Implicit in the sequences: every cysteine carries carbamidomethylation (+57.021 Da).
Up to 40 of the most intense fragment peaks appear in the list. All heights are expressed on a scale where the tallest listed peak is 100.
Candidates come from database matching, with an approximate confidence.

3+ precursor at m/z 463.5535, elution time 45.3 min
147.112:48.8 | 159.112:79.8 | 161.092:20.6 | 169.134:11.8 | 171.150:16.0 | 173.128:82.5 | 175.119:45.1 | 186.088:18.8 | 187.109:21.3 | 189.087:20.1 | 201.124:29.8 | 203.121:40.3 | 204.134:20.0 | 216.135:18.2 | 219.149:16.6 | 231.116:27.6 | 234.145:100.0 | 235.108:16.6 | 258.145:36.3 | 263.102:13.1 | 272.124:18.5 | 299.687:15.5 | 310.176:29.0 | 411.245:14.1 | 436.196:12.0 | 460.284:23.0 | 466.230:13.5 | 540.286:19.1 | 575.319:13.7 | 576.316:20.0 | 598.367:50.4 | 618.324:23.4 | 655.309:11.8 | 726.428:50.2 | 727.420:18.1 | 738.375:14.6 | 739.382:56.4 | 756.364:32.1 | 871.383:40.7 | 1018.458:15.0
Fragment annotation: 175.119: y1 +R, 411.245: y3 +HV, 540.286: y4 +E, 655.309: y5 +D, 756.364: y6 +T, 871.383: y7 +D, 436.196: y7^2, 1018.458: y8 +F, 272.124: b3 +GDV
Best hit: GDVVFDTDEHVR
Confidence in the match: high, 99%
Other candidates: none
PTMs: none
Calculated mass: 1387.6368 Da
Backbone bonds with an ion: 8 of 11
From protein: Acetyl-CoA acetyltransferase (bktB, Q1LNN1)
Residues: 210-221
Species: Cupriavidus metallidurans
Observed mass: 1387.639 Da
Stretches of unproven order: G1-V3, H10-V11

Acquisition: Species of origin: Cupriavidus metallidurans CH34. Conditions of this sample: medium: Tris-buffered mineral salt medium with sodium gluconate. Digestion of the proteins employed trypsin. Instrument: Orbitrap Exploris 480 (fragmentation by HCD).